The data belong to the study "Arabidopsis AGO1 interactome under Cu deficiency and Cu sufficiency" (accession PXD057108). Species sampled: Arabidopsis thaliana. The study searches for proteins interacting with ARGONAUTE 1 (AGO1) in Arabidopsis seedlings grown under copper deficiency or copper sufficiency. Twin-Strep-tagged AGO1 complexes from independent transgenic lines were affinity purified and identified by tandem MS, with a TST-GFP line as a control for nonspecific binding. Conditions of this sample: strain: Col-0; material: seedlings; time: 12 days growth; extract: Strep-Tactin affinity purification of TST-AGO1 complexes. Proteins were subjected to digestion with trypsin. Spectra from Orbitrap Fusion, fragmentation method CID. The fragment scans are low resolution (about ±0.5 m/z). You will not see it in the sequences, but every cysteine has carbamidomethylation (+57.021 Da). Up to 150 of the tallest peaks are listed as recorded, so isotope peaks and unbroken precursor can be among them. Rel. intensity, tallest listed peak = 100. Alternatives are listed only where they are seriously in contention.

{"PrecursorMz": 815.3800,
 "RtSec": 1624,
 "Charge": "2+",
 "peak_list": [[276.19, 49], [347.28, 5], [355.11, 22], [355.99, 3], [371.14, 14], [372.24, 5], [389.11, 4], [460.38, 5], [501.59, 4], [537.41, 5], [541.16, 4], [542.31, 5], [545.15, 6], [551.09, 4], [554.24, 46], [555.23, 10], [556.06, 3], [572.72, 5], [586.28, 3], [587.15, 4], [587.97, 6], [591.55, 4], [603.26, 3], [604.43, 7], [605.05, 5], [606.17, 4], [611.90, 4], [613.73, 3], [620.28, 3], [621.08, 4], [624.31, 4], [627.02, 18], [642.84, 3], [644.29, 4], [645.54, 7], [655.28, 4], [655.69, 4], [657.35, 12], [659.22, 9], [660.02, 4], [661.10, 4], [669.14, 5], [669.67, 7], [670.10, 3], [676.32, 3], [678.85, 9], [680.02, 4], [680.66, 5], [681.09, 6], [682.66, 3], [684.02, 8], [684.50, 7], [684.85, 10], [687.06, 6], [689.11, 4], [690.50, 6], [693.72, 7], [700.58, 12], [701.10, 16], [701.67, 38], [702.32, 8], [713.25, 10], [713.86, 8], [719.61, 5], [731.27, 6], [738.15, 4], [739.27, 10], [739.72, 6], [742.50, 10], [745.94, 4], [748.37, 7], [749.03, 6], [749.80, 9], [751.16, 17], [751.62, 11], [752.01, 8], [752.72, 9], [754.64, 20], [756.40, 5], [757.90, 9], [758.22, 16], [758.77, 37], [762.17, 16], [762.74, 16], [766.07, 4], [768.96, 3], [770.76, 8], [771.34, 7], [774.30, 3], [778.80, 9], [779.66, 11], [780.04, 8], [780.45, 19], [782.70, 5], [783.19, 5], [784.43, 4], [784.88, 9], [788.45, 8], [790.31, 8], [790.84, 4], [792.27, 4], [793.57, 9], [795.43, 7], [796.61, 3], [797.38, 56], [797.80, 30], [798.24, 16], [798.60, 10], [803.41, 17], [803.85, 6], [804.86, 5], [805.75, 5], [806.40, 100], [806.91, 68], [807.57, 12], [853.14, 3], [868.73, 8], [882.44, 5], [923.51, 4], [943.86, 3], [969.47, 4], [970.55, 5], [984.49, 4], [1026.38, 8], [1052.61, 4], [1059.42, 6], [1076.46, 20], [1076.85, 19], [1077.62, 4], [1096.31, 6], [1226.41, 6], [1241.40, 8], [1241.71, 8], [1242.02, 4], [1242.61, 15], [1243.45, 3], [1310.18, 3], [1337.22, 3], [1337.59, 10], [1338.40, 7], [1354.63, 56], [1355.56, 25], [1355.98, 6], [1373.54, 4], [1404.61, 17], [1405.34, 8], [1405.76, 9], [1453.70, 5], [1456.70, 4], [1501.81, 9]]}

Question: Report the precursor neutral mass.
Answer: The value is 1628.745 Da, the product of (m/z − 1.00728) and 2.

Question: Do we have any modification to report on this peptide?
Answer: No reportable modification.

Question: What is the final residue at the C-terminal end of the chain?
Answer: R, arginine.

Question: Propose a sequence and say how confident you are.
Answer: KPYTNGSNVDYDTR (0.99)

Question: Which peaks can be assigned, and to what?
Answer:
806.40 precursor-H2O^2
1354.63 b_12
276.19 y_2
554.24 y_4
1355.56 b_12 isotope
1076.46 b_10
1404.61 y_12
371.14 b_3-H2O
751.62 y_13^2
555.23 y_4 isotope
1337.59 b_12-NH3
742.50 y_13-H2O^2
1501.81 y_13
1026.38 y_9
604.43 b_5
748.37 b_7
1338.40 b_12-NH3 isotope
882.44 y_7
969.47 y_8
644.29 b_6-NH3
586.28 b_5-H2O